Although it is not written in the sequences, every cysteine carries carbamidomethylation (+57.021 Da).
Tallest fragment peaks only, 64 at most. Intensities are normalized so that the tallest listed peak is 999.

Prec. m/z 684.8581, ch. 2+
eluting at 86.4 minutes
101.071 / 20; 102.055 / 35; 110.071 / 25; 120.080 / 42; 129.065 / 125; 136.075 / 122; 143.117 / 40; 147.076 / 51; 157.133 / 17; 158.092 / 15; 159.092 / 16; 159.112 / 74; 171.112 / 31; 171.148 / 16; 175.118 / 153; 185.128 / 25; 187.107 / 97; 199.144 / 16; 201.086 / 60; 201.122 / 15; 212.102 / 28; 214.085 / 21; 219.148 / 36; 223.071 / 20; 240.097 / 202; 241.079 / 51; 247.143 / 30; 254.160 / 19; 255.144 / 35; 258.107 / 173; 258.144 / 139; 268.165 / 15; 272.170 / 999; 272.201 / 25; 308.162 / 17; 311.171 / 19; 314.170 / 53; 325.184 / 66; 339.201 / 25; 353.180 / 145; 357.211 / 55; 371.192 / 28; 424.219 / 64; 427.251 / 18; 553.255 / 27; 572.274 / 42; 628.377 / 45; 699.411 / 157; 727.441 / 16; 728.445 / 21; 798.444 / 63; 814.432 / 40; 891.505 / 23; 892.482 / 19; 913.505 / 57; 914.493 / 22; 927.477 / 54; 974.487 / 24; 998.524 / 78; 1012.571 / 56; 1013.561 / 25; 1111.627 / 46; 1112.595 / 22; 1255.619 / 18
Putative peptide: EQIAELINADPR (very strong, 99%)
Elemental formula: C58H97N17O21
Theoretical neutral mass: 1367.7045 Da
Precursor error: -2.1 ppm
Intensity explained: 57%
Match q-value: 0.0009
Measured neutral mass: 1367.702 Da
Peak identities: {"immonium Q": 101.071, "a1": 102.055, "internal IA-CO": 157.133, "y1-NH3": 158.092, "y1": 175.118, "internal IA": 185.128, "internal AE": 201.086, "b2-H2O": 240.097, "b2-NH3": 241.079, "y2-H2O": 254.160, "y2-NH3": 255.144, "b2": 258.107, "y2": 272.170, "internal IAE": 314.170, "b3-H2O": 353.180, "b3": 371.192, "b4-H2O": 424.219, "internal IAEL": 427.251, "b5-H2O": 553.255, "y5": 572.274, "y7": 798.444, "y8": 927.477, "y9": 998.524}

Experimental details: The peptides result from digestion with trypsin. MS2 spectra: HCD, acquired on Q Exactive.